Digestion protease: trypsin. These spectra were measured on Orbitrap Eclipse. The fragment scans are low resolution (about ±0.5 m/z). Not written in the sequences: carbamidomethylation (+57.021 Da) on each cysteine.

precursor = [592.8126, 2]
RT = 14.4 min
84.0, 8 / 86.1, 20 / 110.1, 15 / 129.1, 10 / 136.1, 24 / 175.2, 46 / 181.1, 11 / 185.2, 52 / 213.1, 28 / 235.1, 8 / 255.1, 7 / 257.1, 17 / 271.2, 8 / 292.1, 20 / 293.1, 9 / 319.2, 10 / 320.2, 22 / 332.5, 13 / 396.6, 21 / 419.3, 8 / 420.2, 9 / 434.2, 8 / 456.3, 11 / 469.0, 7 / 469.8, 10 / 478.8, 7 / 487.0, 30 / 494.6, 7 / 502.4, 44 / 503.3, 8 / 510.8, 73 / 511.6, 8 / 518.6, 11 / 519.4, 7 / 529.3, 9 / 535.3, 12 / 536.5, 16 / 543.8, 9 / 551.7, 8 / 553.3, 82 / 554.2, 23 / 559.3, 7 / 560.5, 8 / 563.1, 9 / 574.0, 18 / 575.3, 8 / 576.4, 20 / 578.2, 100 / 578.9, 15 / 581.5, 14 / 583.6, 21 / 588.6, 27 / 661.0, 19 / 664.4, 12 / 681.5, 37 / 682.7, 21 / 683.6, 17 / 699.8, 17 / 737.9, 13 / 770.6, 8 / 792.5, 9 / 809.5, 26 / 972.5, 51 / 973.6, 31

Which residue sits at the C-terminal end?
Arginine [R].

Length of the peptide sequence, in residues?
10 amino acid residues.

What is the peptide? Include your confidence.
LVYQQPHGSR
Assignment confidence: 0.99
Close rivals: none in contention

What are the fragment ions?
553.3 = y5, 185.2 = a2, 972.5 = y8, 175.2 = y1, 681.5 = y6, 973.6 = y8 M+1, 487.0 = y8++, 213.1 = b2, 809.5 = y7, 136.1 = imm(Y), 554.2 = y5 M+1, 536.5 = y9++, 110.1 = imm(H), 535.3 = y5-H2O, 456.3 = y4, 319.2 = y3

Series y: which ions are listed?
y1, y3, y4, y5, y6, y7, y8 and y9.

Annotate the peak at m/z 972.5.
Ion: y8. m/z: 972.5. Corresponds to the last 8 residues (YQQPHGSR), charge 1+.